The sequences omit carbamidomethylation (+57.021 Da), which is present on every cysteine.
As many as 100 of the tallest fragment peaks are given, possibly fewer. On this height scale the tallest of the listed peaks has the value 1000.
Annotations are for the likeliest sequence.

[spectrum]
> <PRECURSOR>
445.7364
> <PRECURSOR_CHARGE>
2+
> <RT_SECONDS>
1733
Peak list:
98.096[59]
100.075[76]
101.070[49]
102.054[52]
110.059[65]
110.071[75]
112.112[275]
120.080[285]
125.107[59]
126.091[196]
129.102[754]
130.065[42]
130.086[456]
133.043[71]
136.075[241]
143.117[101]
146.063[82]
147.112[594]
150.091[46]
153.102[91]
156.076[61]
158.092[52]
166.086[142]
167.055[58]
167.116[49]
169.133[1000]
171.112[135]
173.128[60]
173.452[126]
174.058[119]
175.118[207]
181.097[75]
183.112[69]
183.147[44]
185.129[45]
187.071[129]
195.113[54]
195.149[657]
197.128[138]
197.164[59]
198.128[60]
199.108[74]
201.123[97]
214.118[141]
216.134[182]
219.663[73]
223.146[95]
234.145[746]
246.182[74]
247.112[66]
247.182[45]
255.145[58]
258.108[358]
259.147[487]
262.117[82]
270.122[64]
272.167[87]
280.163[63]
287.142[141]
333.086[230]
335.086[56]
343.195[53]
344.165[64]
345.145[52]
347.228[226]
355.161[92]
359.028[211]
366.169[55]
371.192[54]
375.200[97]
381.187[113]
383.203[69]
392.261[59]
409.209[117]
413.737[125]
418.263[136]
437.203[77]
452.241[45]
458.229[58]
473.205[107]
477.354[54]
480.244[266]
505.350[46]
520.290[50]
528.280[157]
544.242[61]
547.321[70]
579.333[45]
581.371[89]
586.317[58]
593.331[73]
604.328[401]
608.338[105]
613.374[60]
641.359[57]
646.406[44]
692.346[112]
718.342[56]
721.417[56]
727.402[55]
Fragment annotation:
y1 +K 147.11
y2 +S 234.15
y3 +L 347.23
y4 +A 418.26
y6 +GE 604.33
b1 +[Acetyl]-M 174.06
b2 +L 287.14
b3 +G 344.17
b4 +E 473.21
b5 +A 544.24
y1-H2O 129.10
y1-NH3 130.09
y2-H2O 216.13
y4-NH3++ 201.12
y6-H2O 586.32
a1 146.06
a2 259.15
internal GEA 258.11
internal LGEA 371.19
immonium E 102.05
Interpretation: [Acetyl]-MLGEALSK
Confidence: 0.80
Not ruled out: something unlisted 0.20

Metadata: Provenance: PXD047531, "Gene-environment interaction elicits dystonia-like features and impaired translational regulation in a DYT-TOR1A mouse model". Taxonomy: Mus musculus. The study tests whether a peripheral nerve crush injury triggers dystonia-like movement in mice carrying the DYT-TOR1A knock-in mutation, compared with wild-type mice. Cortex, striatum and cerebellum from injured and naive animals were profiled by proteomics as part of a multi-omic analysis. Experimental condition: material: cerebral cortex; treatment: naive (no nerve injury); fraction: 5. The digesting enzyme was trypsin. Acquisition: HCD on Orbitrap Fusion.